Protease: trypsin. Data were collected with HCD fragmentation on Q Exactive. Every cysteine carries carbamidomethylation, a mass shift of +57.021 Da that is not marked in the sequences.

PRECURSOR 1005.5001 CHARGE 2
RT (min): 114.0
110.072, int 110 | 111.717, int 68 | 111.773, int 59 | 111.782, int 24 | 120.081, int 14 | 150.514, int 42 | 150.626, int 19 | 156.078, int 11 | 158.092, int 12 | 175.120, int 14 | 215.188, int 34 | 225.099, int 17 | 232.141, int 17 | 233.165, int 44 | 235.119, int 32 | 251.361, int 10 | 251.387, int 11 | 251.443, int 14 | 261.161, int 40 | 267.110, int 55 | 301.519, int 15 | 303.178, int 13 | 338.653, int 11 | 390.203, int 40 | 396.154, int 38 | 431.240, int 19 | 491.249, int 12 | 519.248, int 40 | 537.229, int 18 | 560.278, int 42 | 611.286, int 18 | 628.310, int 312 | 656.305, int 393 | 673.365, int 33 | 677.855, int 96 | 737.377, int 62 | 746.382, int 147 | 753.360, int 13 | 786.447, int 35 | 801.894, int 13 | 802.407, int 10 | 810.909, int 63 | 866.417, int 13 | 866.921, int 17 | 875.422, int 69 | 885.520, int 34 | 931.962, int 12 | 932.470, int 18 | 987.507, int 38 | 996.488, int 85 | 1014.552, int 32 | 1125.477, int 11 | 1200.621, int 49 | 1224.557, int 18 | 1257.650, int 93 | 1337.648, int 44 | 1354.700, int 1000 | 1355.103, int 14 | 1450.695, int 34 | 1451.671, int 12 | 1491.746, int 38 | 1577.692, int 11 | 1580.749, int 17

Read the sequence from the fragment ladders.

For precursor m/z 1005.5001 and charge 2+: neutral mass 2008.986 Da.

y series read C-terminus first; origin at water plus a proton (19.018):
y1 175.120: +156.102 = R
y2 232.141: +57.021 = G
y3 303.178: +71.037 = A
y4 431.240: +128.062 = Q
y5 560.278: +129.038 = E
y6 673.365: +113.087 = L/I
y7 786.447: +113.082 = L/I
y8 885.520: +99.073 = V
y9 1014.552: +129.032 = E
y? 1200.621: +186.069 = a gap consistent with W, or A + D, or E + G
y? 1257.650: +57.029 = G
y? 1354.700: +97.050 = P
y? 1491.746: +137.046 = H
Spacing between the final y ion and MH+: 518.25 = an unread stretch

The b ions, taken from the N-terminus, build up from a proton (1.007):
b2 261.161: +260.154 = a gap consistent with F + L/I
b3 390.203: +129.042 = E
b4 519.248: +129.045 = E
b5 656.305: +137.057 = H
b6 753.360: +97.055 = P
b? 1125.477: +372.117 = an unread stretch
b? 1224.557: +99.080 = V
b? 1337.648: +113.091 = L/I

From these steps alone: (260.154 Da)EEHPG(186.069 Da)EVLLEQAGR. L = Leu or Ile.

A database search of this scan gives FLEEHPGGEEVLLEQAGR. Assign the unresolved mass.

260.154 = FL (calculated 260.152)
186.069 = GE (calculated 186.064)
Whole peptide: calculated 2008.985 Da, measured 2008.986.

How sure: secure, 99%
Interpreted peaks: 175.120 = y1; 232.141 = y2; 303.178 = y3; 431.240 = y4; 560.278 = y5; 673.365 = y6; 786.447 = y7; 885.520 = y8; 1014.552 = y9; 1200.621 = y11; 1257.650 = y12; 1354.700 = y13; 677.855 = y13²⁺; 1491.746 = y14; 746.382 = y14²⁺; 810.909 = y15²⁺; 875.422 = y16²⁺; 931.962 = y17²⁺; 261.161 = b2; 390.203 = b3; 519.248 = b4; 656.305 = b5; 753.360 = b6; 1125.477 = b10; 1224.557 = b11; 1337.648 = b12; 158.092 = y1-NH3; 737.377 = y14-H2O²⁺; 801.894 = y15-H2O²⁺; 866.417 = y16-H2O²⁺; 866.921 = y16-NH3²⁺; 233.165 = a2; 491.249 = a4; 628.310 = a5; 996.488 = parent-H2O²⁺; 235.119 = int HP; 267.110 = int EH; 396.154 = int EEH; 110.072 = imm(H); 120.081 = imm(F); 932.470 = y17²⁺ M+1